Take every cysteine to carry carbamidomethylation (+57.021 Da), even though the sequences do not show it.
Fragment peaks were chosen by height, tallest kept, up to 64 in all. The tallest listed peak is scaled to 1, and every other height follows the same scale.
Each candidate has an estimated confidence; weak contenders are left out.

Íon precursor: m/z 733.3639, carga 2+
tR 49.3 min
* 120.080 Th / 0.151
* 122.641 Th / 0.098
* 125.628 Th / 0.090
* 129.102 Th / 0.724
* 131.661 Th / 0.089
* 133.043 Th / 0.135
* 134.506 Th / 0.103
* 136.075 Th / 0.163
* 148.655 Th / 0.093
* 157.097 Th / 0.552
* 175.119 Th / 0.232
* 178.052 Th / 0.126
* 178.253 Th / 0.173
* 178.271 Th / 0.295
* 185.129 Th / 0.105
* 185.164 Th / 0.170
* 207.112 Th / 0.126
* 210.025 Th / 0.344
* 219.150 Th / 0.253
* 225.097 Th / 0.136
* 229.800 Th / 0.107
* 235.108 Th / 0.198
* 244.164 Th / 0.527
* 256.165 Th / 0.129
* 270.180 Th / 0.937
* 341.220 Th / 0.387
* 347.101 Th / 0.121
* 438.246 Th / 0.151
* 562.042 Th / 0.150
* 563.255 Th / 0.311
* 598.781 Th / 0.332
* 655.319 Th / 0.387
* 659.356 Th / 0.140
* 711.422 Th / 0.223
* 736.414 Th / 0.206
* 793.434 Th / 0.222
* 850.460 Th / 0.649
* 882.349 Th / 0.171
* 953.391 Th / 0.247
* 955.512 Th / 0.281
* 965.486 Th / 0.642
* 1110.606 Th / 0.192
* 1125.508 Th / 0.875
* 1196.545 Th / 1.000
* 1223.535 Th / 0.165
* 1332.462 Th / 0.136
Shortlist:
  (carb)-IIACDGGGGALGHPK, probable, 85%
Chemical formula: C61H100N20O20S; Monoisotopic mass: 1464.7143 Da; Share of listed intensity explained: 63%; Cleavages seen: 9 of 14; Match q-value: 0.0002; From protein: NADH dehydrogenase [ubiquinone] iron-sulfur protein 6, mitochondrial (Ndufs6, P52503); Location: 76-90; Observed mass: 1464.713 Da; Stretches of unproven order: G8-L11, G12-H13, P14-K15
Annotation: {"a1": 129.102, "immonium C(cam)": 133.043, "b1": 157.097, "int. IA": 185.129, "y2": 244.164, "b2": 270.180, "b3": 341.220, "int. ACD": 347.101, "y4": 438.246, "y12^2": 563.255, "y13^2": 598.781, "y14^2": 655.319, "y8": 736.414, "y9": 793.434, "y10": 850.460, "y11": 965.486, "y12": 1125.508, "y13": 1196.545}

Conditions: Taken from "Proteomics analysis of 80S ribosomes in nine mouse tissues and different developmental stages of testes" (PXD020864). The biological source of the sample is Mus musculus. Digestion was done with trypsin. These are HCD spectra acquired on Orbitrap Fusion Lumos.